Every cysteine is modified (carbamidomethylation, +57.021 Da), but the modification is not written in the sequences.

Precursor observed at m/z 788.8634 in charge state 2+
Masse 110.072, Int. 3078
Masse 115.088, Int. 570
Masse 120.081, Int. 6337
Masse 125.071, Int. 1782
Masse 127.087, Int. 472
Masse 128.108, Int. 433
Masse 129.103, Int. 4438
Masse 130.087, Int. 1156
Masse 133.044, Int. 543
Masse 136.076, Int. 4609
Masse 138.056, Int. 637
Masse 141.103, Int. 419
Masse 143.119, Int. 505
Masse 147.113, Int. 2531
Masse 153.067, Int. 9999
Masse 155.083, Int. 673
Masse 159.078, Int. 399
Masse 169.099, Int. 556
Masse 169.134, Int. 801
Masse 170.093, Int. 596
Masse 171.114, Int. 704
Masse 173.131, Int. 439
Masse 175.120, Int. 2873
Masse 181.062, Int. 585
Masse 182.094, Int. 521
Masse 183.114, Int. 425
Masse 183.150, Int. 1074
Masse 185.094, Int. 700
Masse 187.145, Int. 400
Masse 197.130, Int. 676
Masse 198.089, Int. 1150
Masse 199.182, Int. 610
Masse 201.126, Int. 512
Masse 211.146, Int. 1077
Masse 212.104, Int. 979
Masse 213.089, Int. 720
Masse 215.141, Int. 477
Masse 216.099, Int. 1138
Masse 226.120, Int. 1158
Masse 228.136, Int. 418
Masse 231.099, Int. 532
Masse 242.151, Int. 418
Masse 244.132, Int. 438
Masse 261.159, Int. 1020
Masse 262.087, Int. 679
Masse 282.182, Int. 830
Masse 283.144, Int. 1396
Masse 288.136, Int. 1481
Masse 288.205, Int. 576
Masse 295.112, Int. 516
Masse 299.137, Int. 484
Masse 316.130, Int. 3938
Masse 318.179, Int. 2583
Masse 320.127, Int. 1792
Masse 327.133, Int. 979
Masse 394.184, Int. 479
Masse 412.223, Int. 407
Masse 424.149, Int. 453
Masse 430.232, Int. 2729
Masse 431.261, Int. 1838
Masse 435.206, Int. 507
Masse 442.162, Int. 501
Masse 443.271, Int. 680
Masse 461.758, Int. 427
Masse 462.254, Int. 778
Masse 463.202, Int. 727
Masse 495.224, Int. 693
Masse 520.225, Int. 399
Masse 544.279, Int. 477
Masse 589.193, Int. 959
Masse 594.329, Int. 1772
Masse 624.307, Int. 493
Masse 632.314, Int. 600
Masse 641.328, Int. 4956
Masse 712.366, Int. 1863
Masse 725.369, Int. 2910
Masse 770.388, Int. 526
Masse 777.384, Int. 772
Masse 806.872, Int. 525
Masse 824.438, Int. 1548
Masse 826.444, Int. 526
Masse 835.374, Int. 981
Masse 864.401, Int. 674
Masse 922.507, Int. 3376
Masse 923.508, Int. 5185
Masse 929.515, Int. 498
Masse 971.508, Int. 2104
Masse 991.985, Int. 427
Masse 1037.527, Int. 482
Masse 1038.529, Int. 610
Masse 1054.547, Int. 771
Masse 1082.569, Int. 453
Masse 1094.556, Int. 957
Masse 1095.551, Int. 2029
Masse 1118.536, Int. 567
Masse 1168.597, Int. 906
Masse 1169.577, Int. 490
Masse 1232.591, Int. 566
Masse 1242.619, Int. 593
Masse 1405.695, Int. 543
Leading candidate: GGTENM[Oxidation]FVMYLGNK
Certainty: very high, 99%
Other contenders: none in contention
Modifications: oxidation on M6
Formula: C68H105N17O22S2
Backbone bonds with an ion: 11 of 13
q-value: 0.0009
Observed mass: 1575.712 Da
Order not fixed by the main ion series: G1-T3
Marked peaks: {"y1": 147.113, "y2": 261.159, "y3": 318.179, "y4": 431.261, "y5": 594.329, "y6": 725.369, "y7": 824.438, "y8": 971.508, "y9": 1118.536, "y10": 1232.591, "b3": 216.099, "y1-H2O": 129.103, "y1-NH3": 130.087, "y2-NH3": 244.132, "y9-CH4SO": 1054.547, "b3-H2O": 198.089, "b4-H2O": 327.133, "b5-NH3": 442.162, "b6-NH3": 589.193, "M[Oxidation]FV internal": 394.184, "immonium F": 120.081, "immonium Y": 136.076}

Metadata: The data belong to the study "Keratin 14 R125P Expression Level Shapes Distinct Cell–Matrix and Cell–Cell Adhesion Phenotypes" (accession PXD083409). The analysed material came from Homo sapiens. Sample details: material: integrin adhesion complexes from keratinocytes; time: 72 h culture; extract: DTBP-crosslinked integrin adhesion complex isolation, in-gel trypsin digestion. Protease used: trypsin. MS used: Q Exactive HF.